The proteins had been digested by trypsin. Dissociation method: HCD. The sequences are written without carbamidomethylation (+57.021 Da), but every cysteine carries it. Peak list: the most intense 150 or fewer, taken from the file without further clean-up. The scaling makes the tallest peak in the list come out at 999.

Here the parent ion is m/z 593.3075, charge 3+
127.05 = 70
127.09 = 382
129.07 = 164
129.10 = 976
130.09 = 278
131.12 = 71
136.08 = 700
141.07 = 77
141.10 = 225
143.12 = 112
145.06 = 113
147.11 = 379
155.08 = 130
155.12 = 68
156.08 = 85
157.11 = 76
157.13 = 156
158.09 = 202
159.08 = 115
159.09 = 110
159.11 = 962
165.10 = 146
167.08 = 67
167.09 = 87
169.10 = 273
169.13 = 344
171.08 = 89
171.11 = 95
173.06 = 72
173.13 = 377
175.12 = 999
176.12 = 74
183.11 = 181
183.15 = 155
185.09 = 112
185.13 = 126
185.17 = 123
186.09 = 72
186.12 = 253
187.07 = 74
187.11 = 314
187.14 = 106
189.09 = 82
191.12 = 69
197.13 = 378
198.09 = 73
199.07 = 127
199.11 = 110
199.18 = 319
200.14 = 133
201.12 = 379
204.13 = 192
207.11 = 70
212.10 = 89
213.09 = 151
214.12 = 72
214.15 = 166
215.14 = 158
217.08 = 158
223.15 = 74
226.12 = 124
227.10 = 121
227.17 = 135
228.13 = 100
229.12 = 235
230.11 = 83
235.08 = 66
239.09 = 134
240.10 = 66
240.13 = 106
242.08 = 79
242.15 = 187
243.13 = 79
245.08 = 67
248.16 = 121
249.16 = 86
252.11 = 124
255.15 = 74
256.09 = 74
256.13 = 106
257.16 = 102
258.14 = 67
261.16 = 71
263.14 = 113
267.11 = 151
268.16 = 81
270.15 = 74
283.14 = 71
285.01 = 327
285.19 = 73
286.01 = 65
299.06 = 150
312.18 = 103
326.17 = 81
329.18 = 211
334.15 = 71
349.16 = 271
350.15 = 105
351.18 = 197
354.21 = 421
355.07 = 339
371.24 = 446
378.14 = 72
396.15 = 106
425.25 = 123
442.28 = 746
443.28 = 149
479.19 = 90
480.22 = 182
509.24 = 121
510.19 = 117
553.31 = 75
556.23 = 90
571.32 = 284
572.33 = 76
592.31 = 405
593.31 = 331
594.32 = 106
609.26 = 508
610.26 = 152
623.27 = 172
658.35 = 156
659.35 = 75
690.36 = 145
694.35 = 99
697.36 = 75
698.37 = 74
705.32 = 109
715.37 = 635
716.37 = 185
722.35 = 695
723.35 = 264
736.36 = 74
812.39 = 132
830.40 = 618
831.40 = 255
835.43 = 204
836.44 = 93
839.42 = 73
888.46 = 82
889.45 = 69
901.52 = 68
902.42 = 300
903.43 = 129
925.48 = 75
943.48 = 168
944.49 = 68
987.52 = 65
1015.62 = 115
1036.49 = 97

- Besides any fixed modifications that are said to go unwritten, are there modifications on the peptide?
  No, there is none to report.

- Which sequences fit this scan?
  VNHEELILDGSEAPVR
ID confidence: very high

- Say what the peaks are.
  175.12 y1; 371.24 y3; 186.12 y3++; 442.28 y4; 571.32 y5; 658.35 y6; 715.37 y7; 830.40 y8; 943.48 y9; 214.12 b2; 351.18 b3; 480.22 b4; 609.26 b5; 722.35 b6; 835.43 b7; 157.11 y1-H2O; 158.09 y1-NH3; 257.16 y2-NH3; 354.21 y3-NH3; 425.25 y4-NH3; 553.31 y5-H2O; 697.36 y7-H2O; 812.39 y8-H2O; 925.48 y9-H2O; 334.15 b3-NH3; 705.32 b6-NH3; 694.35 a6; 889.45 p++; 268.16 internal APV; 378.14 internal HEE-H2O; 396.15 internal HEE; 509.24 internal HEEL; 176.12 y1 M+1; 443.28 y4 M+1; 572.33 y5 M+1; 610.26 b5 M+1; 659.35 y6 M+1; 716.37 y7 M+1; 723.35 b6 M+1; 831.40 y8 M+1; 836.44 b7 M+1; 944.49 y9 M+1